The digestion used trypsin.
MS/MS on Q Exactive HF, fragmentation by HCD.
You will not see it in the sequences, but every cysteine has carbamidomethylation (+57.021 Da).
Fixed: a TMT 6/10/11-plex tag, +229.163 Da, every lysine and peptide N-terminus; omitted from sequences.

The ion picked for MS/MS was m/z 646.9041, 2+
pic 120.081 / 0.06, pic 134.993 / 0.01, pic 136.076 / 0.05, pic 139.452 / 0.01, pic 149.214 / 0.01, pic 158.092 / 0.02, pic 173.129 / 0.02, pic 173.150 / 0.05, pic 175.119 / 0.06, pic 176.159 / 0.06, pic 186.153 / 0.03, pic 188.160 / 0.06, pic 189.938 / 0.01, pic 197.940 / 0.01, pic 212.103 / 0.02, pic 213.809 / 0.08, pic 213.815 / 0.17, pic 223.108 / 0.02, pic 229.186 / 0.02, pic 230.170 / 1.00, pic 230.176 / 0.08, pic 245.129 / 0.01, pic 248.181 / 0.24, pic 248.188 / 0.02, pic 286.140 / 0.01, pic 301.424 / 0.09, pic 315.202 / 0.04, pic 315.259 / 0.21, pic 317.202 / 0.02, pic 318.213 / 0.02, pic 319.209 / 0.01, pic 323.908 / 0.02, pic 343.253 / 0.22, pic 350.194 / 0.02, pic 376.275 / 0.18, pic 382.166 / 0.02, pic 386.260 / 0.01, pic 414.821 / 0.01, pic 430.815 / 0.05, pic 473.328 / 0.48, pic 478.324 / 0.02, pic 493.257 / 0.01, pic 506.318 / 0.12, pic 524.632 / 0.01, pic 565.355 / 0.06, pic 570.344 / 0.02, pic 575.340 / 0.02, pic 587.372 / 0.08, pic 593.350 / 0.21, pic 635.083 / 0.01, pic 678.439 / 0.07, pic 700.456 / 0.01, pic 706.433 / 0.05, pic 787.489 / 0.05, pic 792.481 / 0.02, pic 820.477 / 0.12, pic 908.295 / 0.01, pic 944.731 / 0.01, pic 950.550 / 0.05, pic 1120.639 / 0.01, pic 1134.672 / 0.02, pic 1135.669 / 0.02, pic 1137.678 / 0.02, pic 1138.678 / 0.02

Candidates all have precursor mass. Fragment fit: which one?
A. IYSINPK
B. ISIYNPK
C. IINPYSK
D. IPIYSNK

IYSINPK (A). For the b and y ions, the match counts are 11 for A, 7 for B, 3 for C and 3 for D.

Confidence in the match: almost certain
Peaks accounted for: 136.076 -> imm. Y, 212.103 -> internal NP, 230.170 -> tag ion, 315.259 -> a1, 343.253 -> b1, 376.275 -> y1, 473.328 -> y2, 478.324 -> a2, 506.318 -> b2, 565.355 -> a3, 570.344 -> y3-NH3, 575.340 -> b3-H2O, 587.372 -> y3, 593.350 -> b3, 678.439 -> a4, 700.456 -> y4, 706.433 -> b4, 787.489 -> y5, 792.481 -> a5, 820.477 -> b5, 950.550 -> y6